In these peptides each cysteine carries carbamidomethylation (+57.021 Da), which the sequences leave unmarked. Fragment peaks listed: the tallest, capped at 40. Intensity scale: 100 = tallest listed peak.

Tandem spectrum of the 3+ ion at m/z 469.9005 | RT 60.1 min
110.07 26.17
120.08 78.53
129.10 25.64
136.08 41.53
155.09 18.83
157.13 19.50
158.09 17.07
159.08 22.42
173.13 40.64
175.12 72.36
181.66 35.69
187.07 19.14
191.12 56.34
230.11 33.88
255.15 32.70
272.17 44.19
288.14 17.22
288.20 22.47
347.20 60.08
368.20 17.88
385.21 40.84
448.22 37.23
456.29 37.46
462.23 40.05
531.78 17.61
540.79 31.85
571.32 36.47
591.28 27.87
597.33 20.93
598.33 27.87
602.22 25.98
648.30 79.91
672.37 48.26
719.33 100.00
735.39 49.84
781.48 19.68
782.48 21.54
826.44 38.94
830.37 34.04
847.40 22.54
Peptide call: AFSAAIQAGEDTAR
Assignment confidence: confident, 99%
PTMs: none
Chemical formula: C59H94N18O22
Theoretical neutral mass: 1406.6790 Da
Precursor mass error: +0.5 ppm
Matched intensity: 48%
Source protein: Uncharacterized protein Rv1899c (Rv1899c, P9WK29)
Protein positions: 345-358
Stretches of unproven order: A1-A5, I6-Q7, T12-A13
Matched peaks:
120.08: imm. F
158.09: y1-NH3
159.08: SA internal
175.12: y1
187.07: GE internal
191.12: a2
230.11: SAA internal
288.14: b3-H2O
347.20: y3
448.22: b5
462.23: y4
591.28: y5
648.30: y6
719.33: y7
830.37: y8-NH3

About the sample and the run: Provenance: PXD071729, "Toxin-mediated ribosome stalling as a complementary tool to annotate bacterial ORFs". The analysed material came from Mycobacterium tuberculosis H37Rv. Protease for the digest: trypsin. The instrument in this experiment was Orbitrap Eclipse.